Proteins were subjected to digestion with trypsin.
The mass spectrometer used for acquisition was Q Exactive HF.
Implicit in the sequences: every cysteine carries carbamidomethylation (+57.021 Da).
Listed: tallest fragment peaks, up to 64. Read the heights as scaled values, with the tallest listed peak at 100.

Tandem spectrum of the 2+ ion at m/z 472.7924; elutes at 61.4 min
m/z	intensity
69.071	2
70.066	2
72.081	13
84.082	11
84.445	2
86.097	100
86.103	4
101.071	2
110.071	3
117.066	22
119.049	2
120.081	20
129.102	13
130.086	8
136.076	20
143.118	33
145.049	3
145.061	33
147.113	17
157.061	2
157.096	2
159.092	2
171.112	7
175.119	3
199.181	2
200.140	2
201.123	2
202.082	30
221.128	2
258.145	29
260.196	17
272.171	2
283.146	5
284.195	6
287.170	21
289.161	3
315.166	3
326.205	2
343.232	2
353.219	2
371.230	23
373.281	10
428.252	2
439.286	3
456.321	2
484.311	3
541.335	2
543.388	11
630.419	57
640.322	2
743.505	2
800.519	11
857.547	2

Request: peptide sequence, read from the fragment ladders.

The neutral mass is 943.570 Da for the 2+ precursor at m/z 472.7924.

y-ion ladder, read starting at the C-terminus, from H2O plus a proton (19.018):
y1 147.113: +128.095 = K
y2 260.196: +113.083 = L/I
y3 373.281: +113.085 = L/I
y5 543.388: +170.107 = a gap, perhaps A + V, or G + L/I
y6 630.419: +87.031 = S
y7 743.505: +113.086 = L/I
y8 800.519: +57.014 = G
y9 857.547: +57.028 = G
Subtract the last y ion from the whole peptide (MH+): 87.03 = S

With a proton (1.007) as the starting point, the b ladder from the N-terminus reads:
b2 145.061: +144.054 = a gap, perhaps G + S
b3 202.082: +57.021 = G
b4 315.166: +113.084 = L/I

So far the sequence reads SGGLS[gap 170.107]LLK, with masses in place of the unread parts. L = Leu or Ile.

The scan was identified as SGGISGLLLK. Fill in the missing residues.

GL accounts for the 170.107 gap (calc. 170.106).
Its calculated mass is 943.570 Da, and the precursor gives 943.570.

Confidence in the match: very high, 99%
Peak annotations:
147.11	y1
260.20	y2
373.28	y3
543.39	y5
630.42	y6
743.51	y7
800.52	y8
857.55	y9
145.06	b2
202.08	b3
315.17	b4
129.10	y1-18
130.09	y1-17
117.07	a2
287.17	a4
143.12	internal GI-28
171.11	internal GI
201.12	internal IS
258.15	internal GIS
284.20	internal GLL
371.23	internal ISGL
84.08	immonium K-17
86.10	immonium L/I